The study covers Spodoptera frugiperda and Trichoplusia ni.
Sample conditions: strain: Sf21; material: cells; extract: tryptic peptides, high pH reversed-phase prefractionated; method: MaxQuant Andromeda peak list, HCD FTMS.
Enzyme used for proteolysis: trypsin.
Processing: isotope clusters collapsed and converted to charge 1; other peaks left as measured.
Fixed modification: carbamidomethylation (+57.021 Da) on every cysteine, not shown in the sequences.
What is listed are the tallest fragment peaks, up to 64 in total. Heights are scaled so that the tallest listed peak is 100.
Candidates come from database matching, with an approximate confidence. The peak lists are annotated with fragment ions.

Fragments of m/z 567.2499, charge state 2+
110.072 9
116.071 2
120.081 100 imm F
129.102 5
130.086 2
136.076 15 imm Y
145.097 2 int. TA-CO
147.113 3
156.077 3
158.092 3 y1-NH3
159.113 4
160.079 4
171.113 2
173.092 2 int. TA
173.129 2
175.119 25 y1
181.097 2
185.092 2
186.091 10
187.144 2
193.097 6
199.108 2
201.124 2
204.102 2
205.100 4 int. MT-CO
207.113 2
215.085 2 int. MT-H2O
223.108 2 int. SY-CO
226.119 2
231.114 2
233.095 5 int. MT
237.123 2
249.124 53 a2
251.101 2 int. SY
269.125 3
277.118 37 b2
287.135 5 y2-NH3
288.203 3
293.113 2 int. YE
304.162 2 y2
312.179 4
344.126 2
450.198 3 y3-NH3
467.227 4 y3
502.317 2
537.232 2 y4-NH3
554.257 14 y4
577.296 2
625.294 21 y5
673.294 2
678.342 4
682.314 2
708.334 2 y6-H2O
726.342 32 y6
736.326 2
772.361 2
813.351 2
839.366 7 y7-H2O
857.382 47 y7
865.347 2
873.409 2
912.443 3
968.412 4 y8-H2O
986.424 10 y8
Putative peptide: FEMTASYER
Probability: 99%
Lower-ranked matches: none found
Chemical formula: C49H72N12O17S
Cleavages seen: 8 of 8
Observed mass: 1132.485 Da
Order taken from the database: none